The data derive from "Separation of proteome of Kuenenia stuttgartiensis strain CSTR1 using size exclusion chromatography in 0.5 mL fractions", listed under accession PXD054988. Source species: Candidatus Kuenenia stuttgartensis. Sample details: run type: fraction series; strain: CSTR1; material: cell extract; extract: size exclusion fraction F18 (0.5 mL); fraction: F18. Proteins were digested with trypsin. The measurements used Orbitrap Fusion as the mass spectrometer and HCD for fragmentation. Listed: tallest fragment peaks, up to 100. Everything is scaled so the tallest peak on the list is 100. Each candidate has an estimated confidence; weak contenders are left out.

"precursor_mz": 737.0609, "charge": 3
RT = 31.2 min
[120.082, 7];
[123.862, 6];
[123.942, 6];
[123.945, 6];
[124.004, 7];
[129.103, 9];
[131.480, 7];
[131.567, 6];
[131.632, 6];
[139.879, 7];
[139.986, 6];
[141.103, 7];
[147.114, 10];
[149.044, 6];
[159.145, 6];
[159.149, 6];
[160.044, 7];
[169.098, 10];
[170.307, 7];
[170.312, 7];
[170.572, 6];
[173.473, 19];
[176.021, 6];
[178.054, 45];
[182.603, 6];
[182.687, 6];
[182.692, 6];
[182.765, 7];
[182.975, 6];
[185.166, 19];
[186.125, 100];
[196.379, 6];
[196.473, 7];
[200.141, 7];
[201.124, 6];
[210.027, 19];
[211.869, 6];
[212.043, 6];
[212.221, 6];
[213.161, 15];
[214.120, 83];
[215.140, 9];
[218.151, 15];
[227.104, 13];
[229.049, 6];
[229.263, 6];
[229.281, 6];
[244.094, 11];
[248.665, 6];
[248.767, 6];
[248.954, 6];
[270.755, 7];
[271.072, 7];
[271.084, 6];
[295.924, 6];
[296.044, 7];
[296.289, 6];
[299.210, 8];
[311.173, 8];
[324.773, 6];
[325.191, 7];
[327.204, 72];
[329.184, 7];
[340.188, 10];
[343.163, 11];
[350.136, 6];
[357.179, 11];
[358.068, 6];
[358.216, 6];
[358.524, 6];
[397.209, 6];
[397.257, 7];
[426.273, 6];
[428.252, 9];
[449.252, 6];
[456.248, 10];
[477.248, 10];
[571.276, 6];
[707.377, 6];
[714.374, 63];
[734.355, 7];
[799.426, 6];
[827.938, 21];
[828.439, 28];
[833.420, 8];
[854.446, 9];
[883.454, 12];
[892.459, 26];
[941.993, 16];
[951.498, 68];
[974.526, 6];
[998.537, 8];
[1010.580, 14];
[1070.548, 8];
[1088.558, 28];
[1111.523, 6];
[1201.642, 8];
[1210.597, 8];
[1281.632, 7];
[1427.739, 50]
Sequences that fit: {"NVLVEGGLPEIHPFFENVAK": 0.99}
Modifications: none
Chemical formula: C103H157N25O29
Mass error: +1.3 ppm
Explained intensity: 62%
Backbone bonds with an ion: 13 of 19
Neutral mass: 2208.161 Da
Assignments:
| m/z | ion |
|---|---|
| 147.114 | y1 +K |
| 218.151 | y2 +A |
| 707.377 | y6 |
| 854.446 | y7 +F |
| 951.498 | y8 +P |
| 1088.558 | y9 +H |
| 1201.642 | y10 +I |
| 1427.739 | y12 +PE |
| 714.374 | y12^2 |
| 799.426 | y14^2 +GL |
| 827.938 | y15^2 +G |
| 892.459 | y16^2 +E |
| 941.993 | y17^2 +V |
| 998.537 | y18^2 +L |
| 214.120 | b2 +NV |
| 327.204 | b3 +L |
| 426.273 | b4 +V |
| 129.103 | y1-H2O |
| 200.141 | y2-H2O |
| 201.124 | y2-NH3 |
| 1070.548 | y9-H2O |
| 883.454 | y16-H2O^2 |
| 186.125 | a2 |
| 299.210 | a3 |
| 185.166 | VL-CO internal |
| 213.161 | VL internal |
| 227.104 | PE internal |
| 244.094 | EN internal |
| 325.191 | GGLP internal |
| 340.188 | LPE internal |
| 343.163 | ENV internal |
| 357.179 | EGGL internal |
| 397.209 | GLPE internal |
| 477.248 | PEIH internal |
| 734.355 | PFFENV internal |
| 120.082 | immonium F |
| 828.439 | y15^2 isotope |